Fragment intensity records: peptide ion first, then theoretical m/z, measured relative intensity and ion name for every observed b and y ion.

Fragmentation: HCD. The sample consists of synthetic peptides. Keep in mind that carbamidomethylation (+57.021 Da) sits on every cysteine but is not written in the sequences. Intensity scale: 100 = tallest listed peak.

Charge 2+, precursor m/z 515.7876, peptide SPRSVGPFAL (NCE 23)
132.102 [14.8] y1+
185.092 [0.7] b2+
203.139 [29.8] y2+
341.188 [13.3] b7++
341.193 [13.3] b3+
350.207 [0.7] y3+
414.722 [41.8] b8++
428.225 [2.9] b4+
447.260 [5.3] y4+
450.240 [100.0] b9++
472.272 [1.4] y9++
504.282 [5.9] y5+
527.294 [11.6] b5+
584.315 [10.6] b6+
603.350 [0.8] y6+
681.368 [1.1] b7+
690.382 [0.8] y7+
828.436 [47.6] b8+
846.483 [1.0] y8+
899.473 [25.4] b9+

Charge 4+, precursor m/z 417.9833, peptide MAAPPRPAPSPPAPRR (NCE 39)
175.119 [100.0] y1+
203.085 [22.0] b2+
214.640 [2.0] y3++
274.122 [4.4] b3+
298.685 [10.1] y5++
347.211 [23.3] y6++
361.194 [3.8] b7++
390.727 [5.5] y7++
428.273 [15.9] y3+
433.586 [9.1] y12+++
439.254 [7.7] y8++
465.937 [27.5] y13+++
489.616 [9.2] y14+++
499.310 [5.2] y4+
523.299 [17.9] y10++
537.282 [8.3] b11++
585.808 [7.6] b12++
596.363 [32.5] y5+
649.876 [6.2] y12++
693.415 [8.5] y6+
698.402 [6.9] y13++
780.448 [4.8] y7+
948.537 [3.7] y9+

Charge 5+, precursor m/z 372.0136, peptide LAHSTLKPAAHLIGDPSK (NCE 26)
147.113 [22.4] y1+
161.597 [1.4] b3++
166.102 [31.7] y3++
185.128 [6.6] b2+
234.145 [46.0] y2+
251.154 [2.9] b7+++
312.179 [3.3] b6++
322.187 [12.5] b3+
331.198 [100.0] y3+
365.211 [4.5] y7++
369.205 [10.5] y11+++
376.227 [4.9] b7++
376.549 [42.2] b11+++
409.219 [4.2] b4+
414.244 [26.0] b12+++
446.225 [1.8] y4+
451.938 [5.2] b13+++
460.272 [5.4] b9++
470.945 [17.3] b14+++
483.280 [2.9] y14+++
495.790 [18.7] b10++
503.246 [24.9] y5+
504.777 [3.2] y10++
509.288 [26.0] b15+++
510.267 [14.4] b5+
512.291 [1.9] y15+++
553.304 [22.6] y11++
564.320 [67.4] b11++
616.330 [10.5] y6+
620.862 [23.2] b12++
623.351 [13.1] b6+

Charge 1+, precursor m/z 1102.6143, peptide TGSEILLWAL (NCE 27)
488.235 [82.0] b5+
601.319 [100.0] b6+
714.403 [85.9] b7+
900.483 [92.3] b8+
971.520 [80.3] b9+

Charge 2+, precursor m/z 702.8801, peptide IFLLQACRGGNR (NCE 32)
175.119 [43.4] y1+
261.160 [100.0] b2+
289.162 [3.8] y2+
346.183 [4.1] y3+
374.244 [54.5] b3+
395.690 [4.2] y7++
403.205 [12.2] y4+
459.720 [3.9] y8++
487.328 [7.7] b4+
516.262 [13.2] y9++
559.306 [4.5] y5+
572.804 [18.0] y10++
646.338 [19.4] y11++
790.374 [4.5] y7+
918.432 [5.5] y8+
1002.555 [6.8] b8+
1031.516 [5.3] y9+
1230.641 [21.1] b11+

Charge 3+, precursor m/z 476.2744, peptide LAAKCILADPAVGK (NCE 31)
147.113 [4.1] y1+
185.128 [21.3] b2+
204.134 [18.4] y2+
236.150 [16.7] y5++
256.166 [1.8] b3+
272.649 [1.4] b5++
293.663 [1.7] y6++
303.203 [20.3] y3+
329.191 [3.0] b6++
374.240 [8.8] y4+
384.261 [3.9] b4+
385.733 [1.8] b7++
421.252 [0.4] b8++
471.293 [100.0] y5+
478.765 [1.2] b9++
522.281 [0.4] y10++
544.291 [19.9] b5+
586.320 [27.3] y6+
586.329 [27.3] y11++
621.847 [7.7] y12++
657.357 [97.9] y7+
657.366 [97.9] y13++
657.375 [97.9] b6+
770.441 [20.8] y8+
770.459 [20.8] b7+
841.496 [0.6] b8+
883.525 [4.5] y9+
956.523 [2.0] b9+
1043.555 [6.8] y10+

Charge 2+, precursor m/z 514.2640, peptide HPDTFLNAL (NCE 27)
132.102 [47.9] y1+
203.139 [39.5] y2+
235.119 [12.7] b2+
299.635 [4.3] b5++
317.182 [3.7] y3+
356.177 [20.5] b6++
413.198 [9.2] b7++
448.717 [13.6] b8++
451.194 [6.8] b4+
598.262 [75.2] b5+
711.346 [64.9] b6+
825.389 [100.0] b7+
896.426 [38.9] b8+

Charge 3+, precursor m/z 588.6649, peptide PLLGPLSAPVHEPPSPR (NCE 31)
175.119 [1.9] y1+
211.144 [70.9] b2+
272.172 [3.0] y2+
277.158 [6.1] y5++
324.228 [13.2] b3+
359.204 [1.3] y3+
381.250 [9.4] b4+
410.209 [10.8] y7++
456.257 [6.7] y4+
459.743 [1.1] y8++
478.302 [1.1] b5+
508.270 [17.2] y9++
541.821 [5.8] b11++
543.788 [7.8] y10++
553.309 [100.0] y5+
587.304 [14.6] y11++
591.386 [1.9] b6+
606.343 [5.3] b12++
643.846 [3.9] y12++
678.419 [1.8] b7+
682.352 [15.7] y6+
692.373 [31.7] y13++
720.883 [49.3] y14++
749.456 [5.0] b8+
777.425 [40.3] y15++
819.411 [14.5] y7+
833.967 [7.9] y16++
918.479 [3.7] y8+
945.577 [5.4] b10+
1015.532 [48.1] y9+
1086.569 [8.6] y10+
1173.601 [11.1] y11+
1211.678 [1.4] b12+
1286.685 [1.9] y12+
1440.759 [0.6] y14+

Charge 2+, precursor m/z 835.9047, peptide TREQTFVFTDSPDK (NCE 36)
147.113 [33.8] y1+
258.156 [4.9] b2+
262.140 [40.7] y2+
359.193 [98.8] y3+
387.199 [5.5] b3+
431.725 [1.7] b7++
446.225 [59.2] y4+
515.257 [5.0] b4+
555.783 [1.6] b9++
561.251 [12.4] y5+
616.305 [11.1] b5+
662.299 [15.4] y6+
763.373 [24.4] b6+
809.368 [18.4] y7+
862.442 [43.0] b7+
908.436 [7.5] y8+
1009.510 [20.8] b8+
1055.504 [1.4] y9+
1110.558 [8.4] b9+
1225.585 [100.0] b10+
1284.611 [14.5] y11+
1312.617 [18.4] b11+
1524.697 [5.1] b13+

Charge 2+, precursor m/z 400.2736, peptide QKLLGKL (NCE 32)
132.102 [45.7] y1+
257.161 [1.8] b2+
260.197 [36.6] y2+
317.218 [100.0] y3+
334.726 [45.7] b6++
336.244 [2.2] y6++
370.245 [12.5] b3+
430.302 [58.8] y4+
483.329 [4.6] b4+
540.350 [11.1] b5+
543.386 [49.7] y5+
668.445 [16.7] b6+
671.481 [9.4] y6+

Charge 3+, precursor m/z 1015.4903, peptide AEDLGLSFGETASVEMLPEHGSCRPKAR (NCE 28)
175.119 [31.8] y1+
201.087 [21.6] b2+
316.114 [43.1] b3+
429.198 [8.3] b4+
471.304 [7.9] y4+
486.219 [13.8] b5+
534.778 [7.2] y9++
599.299 [6.5] y10++
599.304 [6.5] b6+
647.825 [17.1] y11++
704.367 [4.9] y12++
769.888 [8.3] y13++
833.404 [6.4] b8+
834.409 [12.1] y14++
883.943 [10.9] y15++
927.459 [18.8] y16++
962.978 [14.0] y17++
1013.501 [28.4] y18++
1068.548 [12.8] y9+
1078.023 [10.9] y19++
1106.534 [71.0] y20++
1180.068 [51.4] y21++
1191.553 [5.2] b12+
1223.584 [100.0] y22++
1280.126 [19.4] y23++
1308.636 [50.9] y24++
1365.179 [6.4] y25++

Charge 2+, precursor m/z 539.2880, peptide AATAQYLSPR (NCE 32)
143.081 [17.1] b2+
175.119 [11.6] y1+
244.129 [23.4] b3+
272.172 [24.9] y2+
315.166 [6.6] b4+
359.204 [48.1] y3+
382.208 [3.5] y6++
417.727 [1.4] y7++
443.225 [3.5] b5+
468.251 [1.2] y8++
472.288 [52.3] y4+
606.288 [2.2] b6+
635.351 [100.0] y5+
763.410 [70.0] y6+
834.447 [43.3] y7+
935.495 [24.1] y8+
1006.532 [1.3] y9+

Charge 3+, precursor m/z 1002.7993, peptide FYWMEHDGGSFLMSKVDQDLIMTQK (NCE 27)
147.113 [46.1] y1+
275.171 [37.4] y2+
311.139 [48.7] b2+
376.219 [52.1] y3+
497.218 [47.6] b3+
507.260 [100.0] y4+
620.344 [42.3] y5+
659.855 [31.7] y11++
703.371 [52.7] y12++
733.428 [38.3] y6+
958.429 [30.4] b16++
976.513 [51.2] y8+
999.505 [39.1] y18++
1057.019 [81.5] y19++
1091.540 [87.8] y9+
1125.548 [90.2] y20++
1137.485 [26.7] b19++
1190.070 [31.2] y21++
1194.027 [57.9] b20++
1255.590 [86.5] y22++
1318.703 [30.7] y11+
1348.630 [45.3] y23++
1405.736 [39.2] y12+
1430.643 [32.3] b24++
1470.615 [61.6] b12+